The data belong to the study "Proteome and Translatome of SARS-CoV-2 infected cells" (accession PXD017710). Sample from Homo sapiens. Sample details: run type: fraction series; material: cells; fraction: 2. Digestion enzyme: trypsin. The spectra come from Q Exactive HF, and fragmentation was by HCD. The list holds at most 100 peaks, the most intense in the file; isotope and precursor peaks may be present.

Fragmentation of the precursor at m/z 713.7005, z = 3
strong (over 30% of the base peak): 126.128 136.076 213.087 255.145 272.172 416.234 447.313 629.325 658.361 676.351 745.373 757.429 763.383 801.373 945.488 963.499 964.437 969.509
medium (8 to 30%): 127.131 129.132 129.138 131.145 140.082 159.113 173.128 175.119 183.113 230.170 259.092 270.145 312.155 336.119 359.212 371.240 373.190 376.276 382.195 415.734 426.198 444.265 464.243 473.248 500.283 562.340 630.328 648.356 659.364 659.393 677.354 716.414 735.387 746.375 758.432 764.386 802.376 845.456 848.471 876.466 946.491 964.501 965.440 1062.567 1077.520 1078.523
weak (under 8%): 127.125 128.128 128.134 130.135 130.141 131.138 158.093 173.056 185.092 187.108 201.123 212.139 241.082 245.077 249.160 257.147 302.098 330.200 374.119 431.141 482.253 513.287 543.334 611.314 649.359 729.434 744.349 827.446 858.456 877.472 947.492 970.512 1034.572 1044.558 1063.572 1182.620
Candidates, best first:
* [+229.1629]-EGPYSISVLYGDEEVPR, 99%
Chemical formula: C93[13C]4H148N21[15N]O32
Bond coverage: 16 of 16
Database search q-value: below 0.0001
From protein: Filamin-A (FLNA, P21333)
Location: 1516-1532
Taxon: Homo sapiens
Observed mass: 2138.080 Da
Interpreted peaks: 126.128 -> reporter ion | 127.125 -> reporter ion | 127.131 -> reporter ion | 128.128 -> reporter ion | 128.134 -> reporter ion | 129.132 -> reporter ion | 129.138 -> reporter ion | 130.135 -> reporter ion | 130.141 -> reporter ion | 131.138 -> reporter ion | 131.145 -> reporter ion | 136.076 -> imm. Y | 158.093 -> y1-NH3 | 159.113 -> int. SV-CO | 173.056 -> int. GD | 173.128 -> int. SI-CO | 175.119 -> y1 | 183.113 -> int. SI-H2O | 187.108 -> int. SV | 201.123 -> int. SI | 230.170 -> tag ion | 241.082 -> int. EE-H2O | 245.077 -> int. DE | 255.145 -> y2-NH3 | 259.092 -> int. EE | 272.172 -> y2 | 302.098 -> int. GDE | 336.119 -> int. YGD | 359.212 -> b1 | 371.240 -> y3 | 374.119 -> int. DEE | 416.234 -> b2 | 431.141 -> int. GDEE | 500.283 -> y4 | 513.287 -> b3 | 611.314 -> y5-H2O | 629.325 -> y5 | 630.328 -> y5 isotope | 648.356 -> a4 | 649.359 -> a4 isotope | 676.351 -> b4 | 677.354 -> b4 isotope | 735.387 -> a5 | 744.349 -> y6 | 745.373 -> b5-H2O | 746.375 -> b5-H2O isotope | 763.383 -> b5 | 764.386 -> b5 isotope | 801.373 -> y7 | 802.376 -> y7 isotope | 848.471 -> a6 | 858.456 -> b6-H2O | 876.466 -> b6 | 877.472 -> b6 isotope | 945.488 -> b7-H2O | 946.491 -> b7-H2O isotope | 947.492 -> b7-H2O 2nd isotope | 963.499 -> b7 | 964.437 -> y8 | 964.501 -> b7 isotope | 965.440 -> y8 isotope | 1034.572 -> a8 | 1044.558 -> b8-H2O | 1062.567 -> b8 | 1063.572 -> b8 isotope | 1077.520 -> y9 | 1078.523 -> y9 isotope
Probably co-isolated: [+229.1629]-VDVDVPDVNIEGPDAK[+229.1629], charge 3, m/z 714.06; its peaks: 376.276 -> y1 | 444.265 -> b2 | 447.313 -> y2 | 543.334 -> b3 | 562.340 -> y3 | 658.361 -> b4 | 659.393 -> y4 | 716.414 -> y5 | 757.429 -> b5 | 845.456 -> y6 | 969.509 -> b7 | 1182.620 -> b9